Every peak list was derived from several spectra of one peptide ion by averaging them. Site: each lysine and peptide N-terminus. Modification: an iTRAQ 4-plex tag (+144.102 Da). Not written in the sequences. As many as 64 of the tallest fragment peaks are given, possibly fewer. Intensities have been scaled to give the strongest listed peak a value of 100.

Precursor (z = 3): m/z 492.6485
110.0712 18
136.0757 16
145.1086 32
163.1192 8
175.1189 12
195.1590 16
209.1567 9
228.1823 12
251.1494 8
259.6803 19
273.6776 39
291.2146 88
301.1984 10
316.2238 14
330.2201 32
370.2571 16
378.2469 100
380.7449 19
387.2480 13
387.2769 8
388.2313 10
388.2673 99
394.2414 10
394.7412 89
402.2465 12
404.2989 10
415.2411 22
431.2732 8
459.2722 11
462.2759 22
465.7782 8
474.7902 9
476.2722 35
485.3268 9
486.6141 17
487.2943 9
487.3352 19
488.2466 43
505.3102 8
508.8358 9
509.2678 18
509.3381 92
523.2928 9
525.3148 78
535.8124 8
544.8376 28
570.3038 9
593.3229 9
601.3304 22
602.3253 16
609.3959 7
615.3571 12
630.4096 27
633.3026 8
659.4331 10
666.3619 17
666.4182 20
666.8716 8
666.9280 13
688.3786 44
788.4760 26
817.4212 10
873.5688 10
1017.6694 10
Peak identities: 388.2673 is y2 | 509.3381 is y6^2+ | 291.2146 is y1 | 145.1086 is whole tag | 544.8376 is b7^2+ | 630.4096 is int PFLK | 370.2571 is y2-H2O | 459.2722 is b3 | 1017.6694 is y6 | 387.2769 is y4^2+ | 431.2732 is a3 | 609.3959 is y8^2+
Candidate sequences:
* NTVPFLKPK (confidence 0.99)
Calculated mass: 1474.9237 Da; Matched intensity: 29%; Residues the ladder does not order: T2-V3, P4-F5, L6-K7

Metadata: Organism: Plasmodium falciparum. Which fragmentation method? HCD.